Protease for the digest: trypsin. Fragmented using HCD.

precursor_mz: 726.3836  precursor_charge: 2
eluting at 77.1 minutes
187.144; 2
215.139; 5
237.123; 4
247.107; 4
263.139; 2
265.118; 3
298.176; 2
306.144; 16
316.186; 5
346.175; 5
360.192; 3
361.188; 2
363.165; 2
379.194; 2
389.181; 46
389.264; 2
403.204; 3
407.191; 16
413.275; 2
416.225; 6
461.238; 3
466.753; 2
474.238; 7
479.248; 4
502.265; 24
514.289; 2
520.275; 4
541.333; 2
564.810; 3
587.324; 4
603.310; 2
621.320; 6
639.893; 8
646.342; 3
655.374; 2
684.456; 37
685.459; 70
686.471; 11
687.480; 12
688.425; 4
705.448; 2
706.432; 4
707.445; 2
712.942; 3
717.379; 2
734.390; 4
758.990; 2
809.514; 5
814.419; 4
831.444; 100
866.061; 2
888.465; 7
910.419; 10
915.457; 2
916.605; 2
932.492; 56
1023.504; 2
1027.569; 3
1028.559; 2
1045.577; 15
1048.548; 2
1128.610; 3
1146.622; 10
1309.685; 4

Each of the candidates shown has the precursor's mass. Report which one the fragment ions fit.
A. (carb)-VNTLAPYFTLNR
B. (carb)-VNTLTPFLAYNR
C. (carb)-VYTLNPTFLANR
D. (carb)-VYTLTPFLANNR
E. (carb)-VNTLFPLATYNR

D, namely (carb)-VYTLTPFLANNR.

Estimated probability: 99%
Assignments:
187.144 → TL-CO internal
215.139 → TL internal
237.123 → YT-CO internal
247.107 → YT-H2O internal
265.118 → YT internal
298.176 → TLT-H2O internal
306.144 → b(2)
316.186 → TLT internal
346.175 → TPF internal
379.194 → a(3)
389.181 → b(3)-H2O
403.204 → y(3)
407.191 → b(3)
416.225 → y(7)^2+
466.753 → y(8)^2+
474.238 → y(4)
479.248 → YTLT internal
502.265 → b(4)-H2O
514.289 → y(9)-H2O^2+
520.275 → b(4)
564.810 → y(10)-H2O^2+
587.324 → y(5)
603.310 → b(5)-H2O
621.320 → b(5)
646.342 → y(11)-H2O^2+
717.379 → precursor-H2O^2+
734.390 → y(6)
814.419 → y(7)-NH3
831.444 → y(7)
915.457 → y(8)-NH3
932.492 → y(8)
1027.569 → y(9)-H2O
1045.577 → y(9)
1128.610 → y(10)-H2O
1146.622 → y(10)
1309.685 → y(11)